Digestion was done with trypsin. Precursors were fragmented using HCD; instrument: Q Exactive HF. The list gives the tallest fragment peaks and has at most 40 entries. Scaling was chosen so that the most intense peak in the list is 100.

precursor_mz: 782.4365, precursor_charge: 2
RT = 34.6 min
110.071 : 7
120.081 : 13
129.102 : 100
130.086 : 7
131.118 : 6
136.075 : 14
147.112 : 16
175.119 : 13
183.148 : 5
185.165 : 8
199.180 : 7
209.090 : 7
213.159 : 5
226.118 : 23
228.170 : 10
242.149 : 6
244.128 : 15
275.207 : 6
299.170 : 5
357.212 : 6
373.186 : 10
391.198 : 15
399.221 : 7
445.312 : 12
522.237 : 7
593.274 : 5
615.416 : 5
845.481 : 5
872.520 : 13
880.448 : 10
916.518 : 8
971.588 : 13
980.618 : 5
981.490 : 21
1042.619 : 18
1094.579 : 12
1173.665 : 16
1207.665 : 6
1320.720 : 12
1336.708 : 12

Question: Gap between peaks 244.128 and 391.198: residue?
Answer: That is a gap of 147.070, so it matches phenylalanine (F) (residue mass 147.068).

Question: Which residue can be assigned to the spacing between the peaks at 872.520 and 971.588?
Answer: The separation is 99.068, consistent with valine (V) at residue mass 99.068.

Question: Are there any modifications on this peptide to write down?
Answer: Modifications to report: none.

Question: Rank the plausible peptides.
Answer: DKFMAVEQAVGLKK
Confidence: 0.90

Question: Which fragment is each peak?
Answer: 129.10 = y1-H2O, 226.12 = b2-H2O, 1042.62 = y10, 1173.67 = y11, 147.11 = y1, 244.13 = b2, 391.20 = b3, 872.52 = y8, 120.08 = imm(F), 971.59 = y9, 1320.72 = y12, 445.31 = y4, 373.19 = b3-H2O, 130.09 = y1-NH3, 522.24 = b4, 275.21 = y2, 615.42 = y6, 593.27 = b5, 299.17 = int(QAV)

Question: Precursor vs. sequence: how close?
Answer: A theoretical m/z of 782.4318 puts the error at +6.0 ppm.